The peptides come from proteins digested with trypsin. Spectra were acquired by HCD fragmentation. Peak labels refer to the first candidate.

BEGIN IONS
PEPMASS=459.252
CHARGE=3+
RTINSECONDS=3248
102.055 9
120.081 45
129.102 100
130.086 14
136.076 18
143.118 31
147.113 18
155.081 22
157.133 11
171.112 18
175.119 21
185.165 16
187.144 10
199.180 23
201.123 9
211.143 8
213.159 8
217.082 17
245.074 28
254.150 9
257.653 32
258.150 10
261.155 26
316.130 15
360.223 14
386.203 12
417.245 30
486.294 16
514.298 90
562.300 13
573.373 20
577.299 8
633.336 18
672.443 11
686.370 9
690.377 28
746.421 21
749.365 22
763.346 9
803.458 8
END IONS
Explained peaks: y1+ at 147.11, y3+ at 261.16, y4+ at 360.22, y5+ at 417.25, y6+ at 514.30, y6++ at 257.65, b7+ at 749.37, y1-H2O+ at 129.10, y1-NH3+ at 130.09, PGV internal at 254.15, PM(+15.99)A internal at 316.13, imm F at 120.08
First choice: AKPM(+15.99)ASFLPGVGGK
Est. probability: 90%
Other candidates: nothing close
Calculated monoisotopic mass: 1374.7330 Da
Cleavages seen: 6 of 13
Protein: Uncharacterized protein (PANT1444_LOCUS6534, A0A7S0EF01)
Precursor neutral mass: 1374.734 Da
Order not fixed by the main ion series: A1-F7